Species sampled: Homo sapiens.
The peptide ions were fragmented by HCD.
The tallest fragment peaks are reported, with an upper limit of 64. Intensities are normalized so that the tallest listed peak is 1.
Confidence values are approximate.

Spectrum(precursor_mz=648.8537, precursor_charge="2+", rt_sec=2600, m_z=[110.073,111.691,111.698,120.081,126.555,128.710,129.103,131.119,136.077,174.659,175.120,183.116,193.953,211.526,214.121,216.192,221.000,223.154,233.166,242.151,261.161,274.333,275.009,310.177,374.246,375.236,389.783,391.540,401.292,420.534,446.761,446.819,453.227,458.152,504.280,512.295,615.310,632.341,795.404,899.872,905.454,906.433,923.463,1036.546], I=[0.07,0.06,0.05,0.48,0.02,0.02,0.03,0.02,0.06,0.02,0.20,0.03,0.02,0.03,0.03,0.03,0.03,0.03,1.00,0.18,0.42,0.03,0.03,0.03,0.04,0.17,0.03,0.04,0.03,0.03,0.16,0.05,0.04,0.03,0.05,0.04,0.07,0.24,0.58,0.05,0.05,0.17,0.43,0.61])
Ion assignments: y1 +R = 175.120, y3 +SL = 375.236, y4 +E = 504.280, y5 +Q = 632.341, y6 +Y = 795.404, y7 +Q = 923.463, y8 +I = 1036.546, b2 +FI = 261.161, b3 +I = 374.246, y5-17 = 615.310, y7-17 = 906.433, y7-18^2 = 453.227, a2 = 233.166, IQ internal = 242.151, immonium F = 120.081, immonium Y = 136.077
Proposed peptide: FIIQYQESLR, 0.99
Calculated mass: 1295.6874 Da
Explained intensity: 81%
Bond coverage: 7 of 9
Observed mass: 1295.693 Da